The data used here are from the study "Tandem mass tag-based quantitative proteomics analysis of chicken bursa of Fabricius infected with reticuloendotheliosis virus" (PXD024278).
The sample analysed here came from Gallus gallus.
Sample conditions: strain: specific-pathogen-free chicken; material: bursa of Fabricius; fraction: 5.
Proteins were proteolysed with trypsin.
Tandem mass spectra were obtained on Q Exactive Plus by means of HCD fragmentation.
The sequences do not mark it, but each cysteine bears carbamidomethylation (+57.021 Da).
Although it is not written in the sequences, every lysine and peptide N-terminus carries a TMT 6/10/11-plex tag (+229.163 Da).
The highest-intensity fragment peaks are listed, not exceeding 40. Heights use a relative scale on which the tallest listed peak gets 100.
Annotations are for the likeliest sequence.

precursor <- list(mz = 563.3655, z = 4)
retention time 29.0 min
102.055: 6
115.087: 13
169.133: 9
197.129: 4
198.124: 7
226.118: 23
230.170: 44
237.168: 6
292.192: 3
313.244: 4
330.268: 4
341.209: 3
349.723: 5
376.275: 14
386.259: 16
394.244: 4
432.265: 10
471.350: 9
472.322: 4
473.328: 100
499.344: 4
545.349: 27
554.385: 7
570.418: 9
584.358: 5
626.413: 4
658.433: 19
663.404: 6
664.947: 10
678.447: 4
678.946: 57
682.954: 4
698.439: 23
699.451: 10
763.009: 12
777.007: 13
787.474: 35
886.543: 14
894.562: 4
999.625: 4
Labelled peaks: y1 = 376.275, y2 = 473.328, y2++ = 237.168, y4 = 698.439, y4++ = 349.723, y6 = 894.562, y7++ = 626.413, y8++ = 682.954, b2 = 432.265, b3 = 545.349, b4 = 658.433, b5 = 787.474, b6 = 886.543, b7 = 999.625, b8++ = 678.946, b10++ = 777.007, y3-NH3 = 584.358, y4-NH3++ = 341.209, internal PV-CO = 169.133, internal PV = 197.129, internal PQ-CO = 198.124, internal PQ = 226.118, internal IK = 471.350, internal KPV = 554.385, internal VIK = 570.418, imm E = 102.055, whole tag = 230.170
Candidate: TTILEVIKPVPQPK
How sure: 0.99
Modifications: only the fixed ones | Formula: C97[13C]12H187N20[15N]3O26 | Monoisotopic mass: 2249.4331 Da | Precursor mass error: -0.1 ppm | Matched intensity: 83% | Backbone bonds with an ion: 10 of 13 | Observed mass: 2249.433 Da | Order not shown by the fragments: T1-T2, P9-V10, P11-Q12